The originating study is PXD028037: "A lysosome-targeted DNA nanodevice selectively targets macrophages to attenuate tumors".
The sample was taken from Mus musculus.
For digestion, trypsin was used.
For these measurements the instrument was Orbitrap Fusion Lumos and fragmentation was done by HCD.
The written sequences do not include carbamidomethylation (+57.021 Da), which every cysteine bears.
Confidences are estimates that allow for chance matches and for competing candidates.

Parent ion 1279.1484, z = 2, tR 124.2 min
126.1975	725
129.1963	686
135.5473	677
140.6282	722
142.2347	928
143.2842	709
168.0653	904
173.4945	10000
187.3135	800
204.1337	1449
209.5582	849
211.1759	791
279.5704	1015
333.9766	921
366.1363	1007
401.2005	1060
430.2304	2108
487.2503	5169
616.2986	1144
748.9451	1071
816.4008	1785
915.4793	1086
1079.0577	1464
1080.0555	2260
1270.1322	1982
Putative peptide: ATIDVSGPKLDIETSDVSLEGPEGK (0.90)
Modified residues: none
Monoisotopic mass: 2556.2807 Da
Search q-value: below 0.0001
From protein: AHNAK nucleoprotein (Ahnak, E9Q616)
Protein's organism: Mus musculus
Measured neutral mass: 2556.282 Da
Stretches of unproven order: A1-D4, V5-D16, S18-L19, P22-E23, G24-K25
Matched peaks: 204.13 y2, 401.20 b4, 430.23 y4, 487.25 y5, 616.30 y6, 816.40 y8, 915.48 y9, 1079.06 y21 2+, 1270.13 p-H2O 2+